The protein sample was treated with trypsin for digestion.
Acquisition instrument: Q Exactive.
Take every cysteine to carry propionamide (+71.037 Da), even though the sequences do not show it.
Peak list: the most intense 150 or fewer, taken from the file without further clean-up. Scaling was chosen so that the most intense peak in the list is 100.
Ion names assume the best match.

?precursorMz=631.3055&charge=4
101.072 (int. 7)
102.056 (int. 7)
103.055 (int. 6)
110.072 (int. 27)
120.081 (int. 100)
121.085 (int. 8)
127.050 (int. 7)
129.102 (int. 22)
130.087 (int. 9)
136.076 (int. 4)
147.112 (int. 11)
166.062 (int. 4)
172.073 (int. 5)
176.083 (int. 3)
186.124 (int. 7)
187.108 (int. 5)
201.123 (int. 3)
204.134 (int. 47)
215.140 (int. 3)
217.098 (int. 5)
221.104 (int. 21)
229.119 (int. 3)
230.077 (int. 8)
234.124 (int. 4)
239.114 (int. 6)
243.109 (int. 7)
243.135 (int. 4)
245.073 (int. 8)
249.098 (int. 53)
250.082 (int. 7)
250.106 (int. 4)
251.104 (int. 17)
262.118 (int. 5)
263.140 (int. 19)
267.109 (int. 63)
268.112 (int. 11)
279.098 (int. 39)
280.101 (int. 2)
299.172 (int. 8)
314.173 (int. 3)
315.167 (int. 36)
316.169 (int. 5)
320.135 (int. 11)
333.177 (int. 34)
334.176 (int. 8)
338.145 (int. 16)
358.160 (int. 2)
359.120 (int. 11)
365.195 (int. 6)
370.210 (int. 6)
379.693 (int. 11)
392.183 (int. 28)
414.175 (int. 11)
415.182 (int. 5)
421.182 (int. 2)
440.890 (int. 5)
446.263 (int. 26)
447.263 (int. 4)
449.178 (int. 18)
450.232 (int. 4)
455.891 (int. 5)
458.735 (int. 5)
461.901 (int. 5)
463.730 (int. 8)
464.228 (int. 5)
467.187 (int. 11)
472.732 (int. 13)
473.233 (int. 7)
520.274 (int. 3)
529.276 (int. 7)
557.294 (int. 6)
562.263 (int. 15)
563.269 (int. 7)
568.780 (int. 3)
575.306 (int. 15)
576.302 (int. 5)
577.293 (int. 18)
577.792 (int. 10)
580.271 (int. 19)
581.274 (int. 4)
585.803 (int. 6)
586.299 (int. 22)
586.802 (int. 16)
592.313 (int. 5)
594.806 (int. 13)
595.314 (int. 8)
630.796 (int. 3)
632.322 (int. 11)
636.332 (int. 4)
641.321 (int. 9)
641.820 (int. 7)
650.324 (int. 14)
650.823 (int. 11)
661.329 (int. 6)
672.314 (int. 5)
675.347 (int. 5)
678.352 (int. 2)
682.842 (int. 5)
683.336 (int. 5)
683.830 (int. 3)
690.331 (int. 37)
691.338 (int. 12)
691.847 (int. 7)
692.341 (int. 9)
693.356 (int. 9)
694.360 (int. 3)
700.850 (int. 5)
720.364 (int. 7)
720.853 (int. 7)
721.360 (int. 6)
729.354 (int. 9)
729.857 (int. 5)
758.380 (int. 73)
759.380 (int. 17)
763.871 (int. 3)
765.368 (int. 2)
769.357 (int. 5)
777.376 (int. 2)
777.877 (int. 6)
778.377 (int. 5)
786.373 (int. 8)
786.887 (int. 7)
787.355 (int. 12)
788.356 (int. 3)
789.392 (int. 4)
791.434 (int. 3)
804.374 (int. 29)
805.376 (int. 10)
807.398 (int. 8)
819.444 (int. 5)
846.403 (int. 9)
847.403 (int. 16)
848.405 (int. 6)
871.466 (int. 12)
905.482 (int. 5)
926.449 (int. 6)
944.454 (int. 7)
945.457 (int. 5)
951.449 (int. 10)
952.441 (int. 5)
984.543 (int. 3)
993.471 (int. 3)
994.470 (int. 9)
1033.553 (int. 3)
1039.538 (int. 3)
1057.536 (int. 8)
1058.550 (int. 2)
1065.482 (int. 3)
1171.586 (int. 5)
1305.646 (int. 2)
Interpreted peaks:
y1 +K 147.112
y2 +G 204.134
y3 +E 333.177
y4 +I 446.263
y5 +E 575.306
y6 +D 690.331
y7 +N 804.374
y8 +F 951.449
y9 +N 1065.482
b2 +EH 267.109
b3 +A 338.145
b4 +E 467.187
b5 +L 580.271
b6 +L 693.356
b7 +N 807.398
b8 +H 944.454
b8²⁺ 472.732
b9 +I 1057.536
b9²⁺ 529.276
b10 +N 1171.586
b10²⁺ 586.299
b11²⁺ +Q 650.324
b12²⁺ +T 700.850
b13²⁺ +G 729.354
b14²⁺ +N 786.373
y1-H2O 129.102
y1-NH3 130.087
y2-H2O 186.124
y2-NH3 187.108
y3-H2O 315.167
y5-H2O 557.294
y6-H2O 672.314
y7-NH3 787.355
b2-H2O 249.098
b3-H2O 320.135
b4-H2O 449.178
b5-H2O 562.263
b6-H2O 675.347
b7-H2O 789.392
b8-H2O 926.449
b8-H2O²⁺ 463.730
b9-H2O 1039.538
b9-H2O²⁺ 520.274
b10-H2O²⁺ 577.293
b11-H2O²⁺ 641.321
b13-H2O²⁺ 720.364
b13-NH3²⁺ 720.853
b14-H2O²⁺ 777.376
b14-NH3²⁺ 777.877
a1 102.056
a2 239.114
internal-GN 172.073
internal-EL-CO 215.140
internal-ND 230.077
internal-NF-CO 234.124
internal-NQ 243.109
internal-EL 243.135
internal-NF 262.118
internal-AEL 314.173
internal-DEI 358.160
internal-NDE 359.120
internal-LNH 365.195
imm. Q 101.072
imm. H 110.072
imm. F 120.081
imm. F M+1 121.085
b2 M+1 268.112
y3-H2O M+1 316.169
y4 M+1 447.263
b8-H2O²⁺ M+1 464.228
b8²⁺ M+1 473.233
b10-H2O²⁺ M+1 577.792
b5 M+1 581.274
b10²⁺ M+1 586.802
b11-H2O²⁺ M+1 641.820
b11²⁺ M+1 650.823
y6 M+1 691.338
y6 M+2 692.341
b6 M+1 694.360
b13-NH3²⁺ M+1 721.360
b13²⁺ M+1 729.857
b14-NH3²⁺ M+1 778.377
y7-NH3 M+1 788.356
y7 M+1 805.376
b8 M+1 945.457
Assignment: EHAELLNHINQTGNFNDEIEGK
Confidence: 99%
Elemental formula: C107H164N32O39 | Theoretical neutral mass: 2521.1833 Da | Precursor error: +3.8 ppm | Share of listed intensity explained: 66% | Backbone bonds with an ion: 20 of 21 | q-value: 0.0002 | Observed mass: 2521.193 Da | Residues whose order the peaks leave open: E1-H2
Probable co-eluting peptide: EHFPWEATDK, charge 2, m/z 630.29; its peaks: b3 414.175, y5 563.269, y7 846.403, y8 993.471